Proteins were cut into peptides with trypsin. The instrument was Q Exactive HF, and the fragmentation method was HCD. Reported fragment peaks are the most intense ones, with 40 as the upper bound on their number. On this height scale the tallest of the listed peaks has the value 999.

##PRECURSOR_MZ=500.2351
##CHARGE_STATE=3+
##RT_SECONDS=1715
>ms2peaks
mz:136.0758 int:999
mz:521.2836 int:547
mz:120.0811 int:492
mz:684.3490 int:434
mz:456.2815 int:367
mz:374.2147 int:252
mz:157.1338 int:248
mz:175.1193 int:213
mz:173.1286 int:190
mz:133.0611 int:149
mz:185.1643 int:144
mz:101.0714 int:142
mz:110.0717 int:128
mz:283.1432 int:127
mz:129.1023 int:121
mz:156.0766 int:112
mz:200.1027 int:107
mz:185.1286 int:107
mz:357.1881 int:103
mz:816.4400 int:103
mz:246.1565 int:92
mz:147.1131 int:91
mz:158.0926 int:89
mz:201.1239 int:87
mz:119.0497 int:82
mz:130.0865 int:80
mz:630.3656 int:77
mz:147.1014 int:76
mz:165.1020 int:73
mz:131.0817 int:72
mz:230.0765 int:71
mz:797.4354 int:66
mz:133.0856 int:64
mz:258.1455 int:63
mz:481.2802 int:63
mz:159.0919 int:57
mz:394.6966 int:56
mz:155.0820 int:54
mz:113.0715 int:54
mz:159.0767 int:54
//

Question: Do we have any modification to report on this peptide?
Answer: Negative.

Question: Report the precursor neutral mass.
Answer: 1497.683 Da, which is the difference m/z − 1.00728 multiplied by 3.

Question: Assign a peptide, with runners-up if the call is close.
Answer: GTAQNDDIYFQAR 99%

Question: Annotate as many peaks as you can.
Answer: imm Q (101.0714), imm F (120.0811), a2+ (131.0817), imm Y (136.0758), y1-NH3+ (158.0926), b2+ (159.0767), y1+ (175.1193), internal AQ (200.1027), internal ND (230.0765), y2+ (246.1565), y3-NH3+ (357.1881), y3+ (374.2147), y4+ (521.2836), y5+ (684.3490), y6+ (797.4354)

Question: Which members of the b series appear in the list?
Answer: b2.

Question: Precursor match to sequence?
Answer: A theoretical m/z of 500.2355 puts the error at -0.9 ppm.